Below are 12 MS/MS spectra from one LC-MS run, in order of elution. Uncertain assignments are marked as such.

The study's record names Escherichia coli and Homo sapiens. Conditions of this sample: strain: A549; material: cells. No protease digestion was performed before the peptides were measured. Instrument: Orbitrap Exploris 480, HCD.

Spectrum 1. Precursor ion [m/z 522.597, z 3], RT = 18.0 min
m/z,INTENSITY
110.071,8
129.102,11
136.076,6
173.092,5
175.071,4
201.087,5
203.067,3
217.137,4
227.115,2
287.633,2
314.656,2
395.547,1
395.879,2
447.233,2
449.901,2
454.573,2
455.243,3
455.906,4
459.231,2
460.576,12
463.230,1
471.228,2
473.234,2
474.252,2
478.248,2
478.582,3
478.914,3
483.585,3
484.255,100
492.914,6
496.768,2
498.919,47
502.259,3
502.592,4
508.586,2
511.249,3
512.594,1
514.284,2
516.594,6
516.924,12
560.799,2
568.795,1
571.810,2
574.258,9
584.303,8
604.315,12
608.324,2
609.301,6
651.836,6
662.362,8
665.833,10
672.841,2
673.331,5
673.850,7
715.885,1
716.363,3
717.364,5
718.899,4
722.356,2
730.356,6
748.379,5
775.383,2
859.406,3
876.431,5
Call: DSRSQVQRARYEA
Assignment confidence: almost certain
Monoisotopic mass: 1564.7706 Da
Share of listed intensity explained: 56%
From protein: Proteasome subunit alpha type-6 (PSMA6, P60900)
Position in protein: 86-98
Observed mass: 1564.769 Da
Fragment assignments: 484.255: y12^3 | 604.315: y10^2 | 516.924: p-NH3^3 | 665.833: b11-NH3^2 | 574.258: b5 | 584.303: b10-NH3^2 | 673.850: y11-NH3^2 | 516.594: p-H2O^3 | 609.301: y5 | 136.076: immonium Y | 730.356: b12-NH3^2 | 673.331: b6 | 748.379: y6-NH3 | 876.431: y7-NH3 | 201.087: y2-H2O | 717.364: y12-NH3^2 | 175.071: a2 | 455.243: y11^3 | 203.067: b2 | 560.799: y9^2 | 496.768: y8^2 | 287.633: b5^2 | 447.233: y7^2 | 459.231: internal SRSQ

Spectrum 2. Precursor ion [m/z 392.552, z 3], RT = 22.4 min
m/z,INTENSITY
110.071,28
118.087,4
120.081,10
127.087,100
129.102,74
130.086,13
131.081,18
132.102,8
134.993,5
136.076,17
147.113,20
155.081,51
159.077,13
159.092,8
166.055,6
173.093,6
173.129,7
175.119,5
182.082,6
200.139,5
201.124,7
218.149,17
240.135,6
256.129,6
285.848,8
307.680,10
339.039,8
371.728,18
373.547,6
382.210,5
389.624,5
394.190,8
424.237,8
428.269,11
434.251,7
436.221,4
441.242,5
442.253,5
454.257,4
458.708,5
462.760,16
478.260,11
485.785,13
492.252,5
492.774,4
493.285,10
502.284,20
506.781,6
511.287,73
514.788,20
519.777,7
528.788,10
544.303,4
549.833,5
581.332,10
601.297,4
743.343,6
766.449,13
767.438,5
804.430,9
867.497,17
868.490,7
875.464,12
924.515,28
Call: GPPGTGKSYLAK
Assignment confidence: almost certain
Monoisotopic mass: 1174.6346 Da
Share of listed intensity explained: 62%
Observed mass: 1174.634 Da
Fragment assignments: 127.087: a2 | 129.102: y1-H2O | 511.287: y10^2 | 155.081: b2 | 924.515: y9 | 502.284: y10-H2O^2 | 147.113: y1 | 131.081: internal GT-CO | 136.076: immonium Y | 867.497: y8 | 218.149: y2 | 462.760: y9^2 | 159.077: internal GT | 130.086: y1-NH3 | 766.449: y7 | 581.332: y5 | 434.251: y8^2 | 201.124: y2-NH3 | 373.547: y11^3 | 256.129: internal PGT | 441.242: internal PGTGK | 200.139: y2-H2O | 436.221: internal GKSY

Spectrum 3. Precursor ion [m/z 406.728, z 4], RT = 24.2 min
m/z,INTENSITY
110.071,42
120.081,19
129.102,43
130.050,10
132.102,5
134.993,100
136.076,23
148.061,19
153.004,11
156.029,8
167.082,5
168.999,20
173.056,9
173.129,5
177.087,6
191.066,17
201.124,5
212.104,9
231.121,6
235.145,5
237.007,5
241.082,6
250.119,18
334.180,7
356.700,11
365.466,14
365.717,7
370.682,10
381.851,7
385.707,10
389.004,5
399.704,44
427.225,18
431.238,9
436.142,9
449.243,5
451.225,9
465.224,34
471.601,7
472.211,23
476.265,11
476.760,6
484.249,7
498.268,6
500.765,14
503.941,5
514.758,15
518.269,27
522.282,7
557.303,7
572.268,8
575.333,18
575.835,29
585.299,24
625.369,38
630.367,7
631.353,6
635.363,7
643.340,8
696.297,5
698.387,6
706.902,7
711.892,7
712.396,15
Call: PNYVGRPKHVRVMA
Assignment confidence: highly likely
Monoisotopic mass: 1622.8827 Da
Share of listed intensity explained: 24%
From protein: Alpha-centractin (ACTR1A, P61163)
Position in protein: 36-49
Observed mass: 1622.883 Da
Fragment assignments: 110.071: immonium H | 625.369: y11^2 | 575.835: y10^2 | 136.076: immonium Y | 575.333: y5 | 712.396: y6 | 356.700: y6^2 | 476.265: y4 | 212.104: b2 | 706.902: y12^2 | 471.601: y12^3 | 698.387: y12-NH3^2

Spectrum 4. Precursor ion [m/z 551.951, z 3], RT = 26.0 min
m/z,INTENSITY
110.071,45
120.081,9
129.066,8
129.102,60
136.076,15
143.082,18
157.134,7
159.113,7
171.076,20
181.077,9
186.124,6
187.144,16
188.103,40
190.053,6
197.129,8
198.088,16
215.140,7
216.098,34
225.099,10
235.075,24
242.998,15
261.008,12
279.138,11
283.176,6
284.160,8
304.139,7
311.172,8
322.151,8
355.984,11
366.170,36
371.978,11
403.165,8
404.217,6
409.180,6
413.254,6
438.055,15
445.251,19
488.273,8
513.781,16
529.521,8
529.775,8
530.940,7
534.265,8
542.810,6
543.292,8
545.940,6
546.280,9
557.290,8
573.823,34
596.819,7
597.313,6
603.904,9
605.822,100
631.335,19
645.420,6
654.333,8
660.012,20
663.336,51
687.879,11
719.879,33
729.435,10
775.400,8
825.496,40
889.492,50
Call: NTIDPSHPM(+15.99)AKLSRA
Assignment confidence: highly likely
Monoisotopic mass: 1652.8304 Da
Share of listed intensity explained: 58%
From protein: Alanine--tRNA ligase, cytoplasmic (AARS1, P49588)
Position in protein: 55-69
Observed mass: 1652.831 Da
Fragment assignments: 605.822: y11^2 | 663.336: y12^2 | 889.492: y8 | 110.071: immonium H | 188.103: a2 | 825.496: y8-CH4SO | 573.823: y11-CH4SO^2 | 216.098: b2 | 719.879: y13^2 | 631.335: y12-CH4SO^2 | 445.251: y8^2 | 187.144: internal TI-CO | 198.088: b2-H2O | 513.781: y9^2 | 687.879: y13-CH4SO^2 | 225.099: internal SH | 546.280: p-NH3^3 | 311.172: b3-H2O | 557.290: y10^2 | 654.333: y12-H2O^2 | 197.129: internal TI-H2O | 322.151: internal PSH | 596.819: y11-H2O^2 | 304.139: internal PSH-H2O | 215.140: internal TI | 413.254: y8-CH4SO^2 | 597.313: y11-NH3^2

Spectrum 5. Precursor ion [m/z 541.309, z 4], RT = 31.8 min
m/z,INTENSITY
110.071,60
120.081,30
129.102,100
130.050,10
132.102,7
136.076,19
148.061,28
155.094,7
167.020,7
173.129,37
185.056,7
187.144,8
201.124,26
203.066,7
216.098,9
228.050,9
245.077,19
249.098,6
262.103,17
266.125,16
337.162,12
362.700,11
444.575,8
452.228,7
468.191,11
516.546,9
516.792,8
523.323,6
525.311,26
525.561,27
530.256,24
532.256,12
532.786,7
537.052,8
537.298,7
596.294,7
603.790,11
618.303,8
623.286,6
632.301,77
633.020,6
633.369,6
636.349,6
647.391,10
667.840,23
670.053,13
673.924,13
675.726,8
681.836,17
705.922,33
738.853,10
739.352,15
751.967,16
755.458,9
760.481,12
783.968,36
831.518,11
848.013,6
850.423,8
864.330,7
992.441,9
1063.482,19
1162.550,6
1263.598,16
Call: HQAMKGVGTRHKALIRIM(+15.99)V
Assignment confidence: almost certain
Monoisotopic mass: 2161.2089 Da
Share of listed intensity explained: 35%
From protein: Annexin A1 (ANXA1, P04083)
Position in protein: 283-301
Observed mass: 2161.207 Da
Fragment assignments: 110.071: immonium H | 783.968: y14^2 | 705.922: y12^2 | 525.561: p-CH4SO^4 isotope | 201.124: y2-CH4SO | 525.311: p-CH4SO^4 | 266.125: b2 | 751.967: y14-CH4SO^2 | 673.924: y12-CH4SO^2 | 337.162: b3 | 760.481: y6 | 831.518: y7 | 647.391: y5 | 755.458: y13^2 | 444.575: b12^3 | 537.052: p-NH3^4 | 675.726: y18^3 | 537.298: p-NH3^4 isotope | 596.294: b5 | 848.013: y15^2 | 249.098: b2-NH3 | 633.369: b17^3

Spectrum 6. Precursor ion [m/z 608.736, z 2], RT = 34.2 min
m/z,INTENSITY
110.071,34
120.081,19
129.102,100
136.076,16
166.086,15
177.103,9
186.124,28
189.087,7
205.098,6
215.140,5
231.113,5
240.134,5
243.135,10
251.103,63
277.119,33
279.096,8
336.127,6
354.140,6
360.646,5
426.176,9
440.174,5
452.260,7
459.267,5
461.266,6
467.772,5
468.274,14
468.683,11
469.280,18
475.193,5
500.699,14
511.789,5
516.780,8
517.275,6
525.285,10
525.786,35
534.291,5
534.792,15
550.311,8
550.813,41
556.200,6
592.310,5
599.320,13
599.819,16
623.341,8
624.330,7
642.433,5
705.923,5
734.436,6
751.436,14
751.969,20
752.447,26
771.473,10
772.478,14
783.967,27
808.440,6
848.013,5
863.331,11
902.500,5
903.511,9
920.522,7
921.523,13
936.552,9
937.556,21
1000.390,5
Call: SEHSDWHGFD
Assignment confidence: highly likely
Monoisotopic mass: 1215.4581 Da
Share of listed intensity explained: 15%
From protein: Adipose-secreted signaling protein (ADISSP, Q9GZN8)
Position in protein: 165-174
Observed mass: 1215.457 Da
Fragment assignments: 110.071: immonium H | 120.081: immonium F | 500.699: y8^2 | 468.683: b8^2 | 863.331: y7 | 189.087: a2 | 556.200: b5 | 336.127: b3-H2O | 354.140: b3 | 475.193: y4 | 1000.390: y8 | 440.174: b7^2
Probable co-eluting peptide: DYGKKSKLEF/2 at m/z 607.82, with 166.086: y1 | 279.096: b2 | 592.310: b5 | 623.341: y5 | 751.436: y6 | 920.522: b8 | 936.552: y8

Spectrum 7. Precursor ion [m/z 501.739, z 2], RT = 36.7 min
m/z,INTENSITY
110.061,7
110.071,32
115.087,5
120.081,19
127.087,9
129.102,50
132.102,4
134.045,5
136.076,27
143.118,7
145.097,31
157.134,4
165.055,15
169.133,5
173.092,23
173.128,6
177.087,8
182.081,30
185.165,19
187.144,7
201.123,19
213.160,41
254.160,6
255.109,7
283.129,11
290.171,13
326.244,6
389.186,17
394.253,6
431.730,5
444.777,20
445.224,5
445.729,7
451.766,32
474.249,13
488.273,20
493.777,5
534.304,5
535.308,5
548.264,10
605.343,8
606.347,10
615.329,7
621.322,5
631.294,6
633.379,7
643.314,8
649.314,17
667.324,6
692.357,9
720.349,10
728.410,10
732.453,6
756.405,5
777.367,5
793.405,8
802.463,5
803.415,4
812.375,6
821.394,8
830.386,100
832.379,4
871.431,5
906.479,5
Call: ATPRYMTY
Assignment confidence: more likely than not
Observed mass: 1001.463 Da
Fragment assignments: 830.386: y6 | 145.097: a2 | 182.081: y1 | 136.076: immonium Y | 173.092: b2 | 649.314: internal PRYMT | 283.129: y2 | 720.349: b6 | 548.264: internal PRYM | 692.357: a6 | 821.394: b7 | 793.405: a7 | 812.375: y6-H2O

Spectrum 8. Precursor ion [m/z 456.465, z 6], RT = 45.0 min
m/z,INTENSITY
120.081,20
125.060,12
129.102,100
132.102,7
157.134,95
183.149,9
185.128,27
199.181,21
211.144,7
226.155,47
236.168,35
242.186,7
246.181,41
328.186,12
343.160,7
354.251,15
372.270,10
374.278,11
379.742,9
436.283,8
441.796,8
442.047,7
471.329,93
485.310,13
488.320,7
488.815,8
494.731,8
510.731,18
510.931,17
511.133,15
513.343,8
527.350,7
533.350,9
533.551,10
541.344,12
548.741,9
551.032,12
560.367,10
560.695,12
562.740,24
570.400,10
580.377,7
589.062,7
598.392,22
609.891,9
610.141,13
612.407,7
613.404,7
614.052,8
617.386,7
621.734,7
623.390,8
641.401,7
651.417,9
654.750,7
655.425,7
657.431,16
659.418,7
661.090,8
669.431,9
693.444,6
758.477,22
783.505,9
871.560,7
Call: ALIKDKILFKTRPKPIITSVPKKV
Assignment confidence: almost certain
Monoisotopic mass: 2732.7408 Da
Share of listed intensity explained: 51%
From protein: Chromosome transmission fidelity protein 8 homolog (CHTF8, P0CG13)
Position in protein: 98-121
Observed mass: 2732.746 Da
Fragment assignments: 157.134: a2 | 471.329: y4 | 226.155: internal PK | 246.181: y2 | 236.168: y4^2 | 185.128: b2 | 758.477: y7 | 120.081: immonium F | 657.431: y6 | 354.251: internal PKK | 485.310: internal IKDK | 374.278: y3 | 570.400: y5 | 183.149: internal PI-CO | 669.431: b6 | 379.742: y7^2 | 651.417: y17^3 | 436.283: y8^2 | 871.560: y8 | 488.320: y13^3 | 621.734: b16^3 | 242.186: internal IK | 211.144: internal PI

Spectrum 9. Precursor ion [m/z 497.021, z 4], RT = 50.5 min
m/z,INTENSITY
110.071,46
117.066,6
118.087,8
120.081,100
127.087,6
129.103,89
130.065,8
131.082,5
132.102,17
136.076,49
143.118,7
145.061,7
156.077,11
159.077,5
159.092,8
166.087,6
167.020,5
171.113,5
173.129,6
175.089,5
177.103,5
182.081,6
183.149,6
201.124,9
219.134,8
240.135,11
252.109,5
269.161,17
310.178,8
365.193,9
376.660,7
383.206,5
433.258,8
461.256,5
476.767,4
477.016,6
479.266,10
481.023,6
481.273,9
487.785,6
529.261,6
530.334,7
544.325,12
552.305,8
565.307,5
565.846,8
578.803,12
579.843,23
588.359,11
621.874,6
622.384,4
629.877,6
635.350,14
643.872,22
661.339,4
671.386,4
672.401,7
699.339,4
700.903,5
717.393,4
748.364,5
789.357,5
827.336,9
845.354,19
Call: RYILTNRGIAQM(+15.99)LEKY
Assignment confidence: almost certain
Monoisotopic mass: 1984.0564 Da
Share of listed intensity explained: 24%
From protein: Casein kinase II subunit beta (CSNK2B, P67870)
Position in protein: 86-101
Observed mass: 1984.055 Da
Fragment assignments: 136.076: immonium Y | 579.843: b10^2 | 643.872: b11^2 | 544.325: b9^2 | 479.266: b8-NH3^2 | 481.273: p-CH4SO^4 isotope | 433.258: b3 | 310.178: y2 | 552.305: y4 | 182.081: y1 | 481.023: p-CH4SO^4 | 487.785: b8^2 | 661.339: y11-NH3^2 | 717.393: b12^2 | 699.339: y5

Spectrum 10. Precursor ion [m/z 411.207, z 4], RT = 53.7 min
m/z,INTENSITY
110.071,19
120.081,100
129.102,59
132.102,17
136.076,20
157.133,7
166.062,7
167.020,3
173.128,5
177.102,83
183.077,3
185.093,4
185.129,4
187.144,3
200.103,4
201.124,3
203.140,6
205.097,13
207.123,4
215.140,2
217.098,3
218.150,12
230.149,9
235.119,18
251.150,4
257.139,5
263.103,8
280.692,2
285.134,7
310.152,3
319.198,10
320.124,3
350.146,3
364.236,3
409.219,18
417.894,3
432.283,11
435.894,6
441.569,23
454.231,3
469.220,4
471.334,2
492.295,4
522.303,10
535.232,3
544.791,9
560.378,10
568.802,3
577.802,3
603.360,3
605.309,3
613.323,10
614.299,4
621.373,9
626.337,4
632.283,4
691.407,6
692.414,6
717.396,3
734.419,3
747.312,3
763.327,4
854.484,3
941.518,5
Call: GFDPHFSYMKLTKA
Assignment confidence: almost certain
Monoisotopic mass: 1640.8021 Da
Share of listed intensity explained: 67%
From protein: Glycerol-3-phosphate phosphatase (PGP, A6NDG6)
Position in protein: 171-184
Observed mass: 1640.799 Da
Fragment assignments: 120.081: immonium F | 177.102: a2 | 441.569: y11^3 | 136.076: immonium Y | 110.071: immonium H | 409.219: y10^3 | 235.119: internal PH | 205.097: b2 | 218.150: y2 | 432.283: y4 | 560.378: y5 | 319.198: y3 | 613.323: y10^2 | 544.791: y9^2 | 230.149: internal TK | 263.103: internal FD | 285.134: internal HF | 941.518: y8 | 257.139: internal HF-CO | 469.220: internal PHFS | 632.283: internal PHFSY | 763.327: internal PHFSYM | 207.123: internal PH-CO | 201.124: y2-NH3 | 350.146: internal DPH | 854.484: y7 | 320.124: b3 | 535.232: internal HFSY | 187.144: internal LT-CO | 215.140: internal LT | 280.692: y5^2

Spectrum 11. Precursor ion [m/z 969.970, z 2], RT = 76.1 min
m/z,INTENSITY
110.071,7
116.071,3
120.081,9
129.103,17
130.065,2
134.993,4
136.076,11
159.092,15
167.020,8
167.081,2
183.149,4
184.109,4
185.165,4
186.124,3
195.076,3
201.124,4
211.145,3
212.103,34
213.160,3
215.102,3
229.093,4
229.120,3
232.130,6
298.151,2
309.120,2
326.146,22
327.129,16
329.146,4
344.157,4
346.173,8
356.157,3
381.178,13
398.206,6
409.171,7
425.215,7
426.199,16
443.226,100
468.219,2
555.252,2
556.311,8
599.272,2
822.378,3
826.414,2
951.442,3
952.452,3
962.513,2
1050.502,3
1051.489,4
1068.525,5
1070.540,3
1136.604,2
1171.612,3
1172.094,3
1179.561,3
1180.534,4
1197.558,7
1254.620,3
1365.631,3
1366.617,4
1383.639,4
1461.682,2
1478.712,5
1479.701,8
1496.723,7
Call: QNKNSSYFVEWIPNNV
Assignment confidence: highly likely
Monoisotopic mass: 1937.9272 Da
Share of listed intensity explained: 71%
Observed mass: 1937.925 Da
Fragment assignments: 443.226: y4 | 212.103: internal PN | 326.146: internal PNN | 426.199: y4-NH3 | 159.092: immonium W | 136.076: immonium Y | 120.081: immonium F | 556.311: y5 | 1479.701: b12-NH3 | 346.173: y3 | 1496.723: b12 | 1197.558: b10 | 425.215: y4-H2O | 232.130: y2 | 1478.712: b12-H2O | 1068.525: b9 | 1366.617: b11-NH3 | 184.109: internal PN-CO | 1383.639: b11 | 329.146: y3-NH3 | 229.093: internal NN | 1180.534: b10-NH3 | 201.124: internal VE-CO | 1051.489: b9-NH3 | 183.149: internal IP-CO | 1050.502: b9-H2O | 952.452: b8-H2O isotope | 1365.631: b11-H2O | 822.378: b7 | 951.442: b8-H2O | 215.102: y2-NH3 | 211.145: internal IP | 229.120: internal VE | 555.252: b5-NH3 | 468.219: b4-NH3

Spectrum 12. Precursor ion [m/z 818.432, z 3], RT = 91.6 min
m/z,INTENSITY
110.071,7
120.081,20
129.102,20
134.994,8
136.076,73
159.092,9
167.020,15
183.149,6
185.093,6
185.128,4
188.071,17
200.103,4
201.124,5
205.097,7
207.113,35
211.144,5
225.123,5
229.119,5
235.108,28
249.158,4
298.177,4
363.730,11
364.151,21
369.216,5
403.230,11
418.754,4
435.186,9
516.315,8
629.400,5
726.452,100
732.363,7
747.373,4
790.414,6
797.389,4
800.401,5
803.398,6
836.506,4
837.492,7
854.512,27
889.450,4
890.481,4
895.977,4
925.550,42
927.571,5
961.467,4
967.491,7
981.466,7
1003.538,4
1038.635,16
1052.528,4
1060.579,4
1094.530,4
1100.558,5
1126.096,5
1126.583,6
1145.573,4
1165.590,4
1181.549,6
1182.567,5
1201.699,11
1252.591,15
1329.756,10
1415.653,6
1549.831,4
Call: AYEAPSLATGYGAYLAQPLLREV
Assignment confidence: almost certain
Monoisotopic mass: 2452.2638 Da
Share of listed intensity explained: 71%
From protein: Proteasome subunit beta type-4 (PSMB4, P28070)
Position in protein: 176-198
Observed mass: 2452.274 Da
Fragment assignments: 726.452: y6 | 136.076: immonium Y | 925.550: y8 | 207.113: a2 | 235.108: b2 | 854.512: y7 | 364.151: b3 | 1038.635: y9 | 1252.591: b13 | 363.730: y6^2 | 403.230: y3 | 1201.699: y10 | 1329.756: y12 | 435.186: b4 | 516.315: y4 | 837.492: y7-NH3 | 732.363: b7 | 183.149: internal PL-CO | 1181.549: b12 | 185.093: internal PS | 803.398: b8 | 1415.653: b14 | 211.144: internal PL | 369.216: internal APSL | 201.124: internal SL | 629.400: y5 | 229.119: y2-H2O | 1549.831: y14 | 961.467: b10 | 418.754: y7-H2O^2 | 185.128: internal LA | 200.103: internal AQ | 836.506: y7-H2O | 298.177: internal PSL